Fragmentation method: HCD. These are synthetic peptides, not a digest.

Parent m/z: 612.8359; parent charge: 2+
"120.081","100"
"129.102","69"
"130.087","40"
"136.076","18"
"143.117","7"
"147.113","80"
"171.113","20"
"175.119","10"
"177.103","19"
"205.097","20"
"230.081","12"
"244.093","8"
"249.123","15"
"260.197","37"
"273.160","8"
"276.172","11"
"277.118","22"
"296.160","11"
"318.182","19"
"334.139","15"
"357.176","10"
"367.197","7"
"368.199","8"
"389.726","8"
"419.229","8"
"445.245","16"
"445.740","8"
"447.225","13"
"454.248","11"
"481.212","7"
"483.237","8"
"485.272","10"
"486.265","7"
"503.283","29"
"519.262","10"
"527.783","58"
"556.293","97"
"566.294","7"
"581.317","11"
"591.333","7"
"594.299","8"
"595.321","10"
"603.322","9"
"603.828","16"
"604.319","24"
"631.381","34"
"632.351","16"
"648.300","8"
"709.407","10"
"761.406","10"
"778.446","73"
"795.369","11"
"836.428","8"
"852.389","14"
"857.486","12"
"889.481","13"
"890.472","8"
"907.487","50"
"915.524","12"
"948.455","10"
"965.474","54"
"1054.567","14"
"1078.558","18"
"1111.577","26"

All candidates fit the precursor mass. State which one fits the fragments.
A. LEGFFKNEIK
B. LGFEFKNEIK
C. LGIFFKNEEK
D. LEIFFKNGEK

Option B, LGFEFKNEIK. b and y ions that find a matching peak: 14 for A, 19 for B, 7 for C and 8 for D.

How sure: secure
Fragment ions:
120.081	immonium F
129.102	y1-H2O
130.087	y1-NH3
143.117	a2
147.113	y1
171.113	b2
177.103	int. GF-CO
205.097	int. GF
244.093	int. NE
249.123	int. FE-CO
260.197	y2
276.172	int. FK
277.118	int. FE
318.182	b3
334.139	int. GFE
357.176	int. NEI
389.726	y6 2+
419.229	a4
445.245	y7-H2O 2+
445.740	y7-NH3 2+
447.225	b4
454.248	y7 2+
481.212	int. GFEF
483.237	b8 2+
485.272	y4-H2O
503.283	y4
527.783	y8 2+
556.293	y9 2+
603.828	prec-H2O 2+
604.319	prec-NH3 2+
631.381	y5
778.446	y6
836.428	b7
889.481	y7-H2O
907.487	y7
948.455	b8-NH3
965.474	b8
1054.567	y8
1078.558	b9
1111.577	y9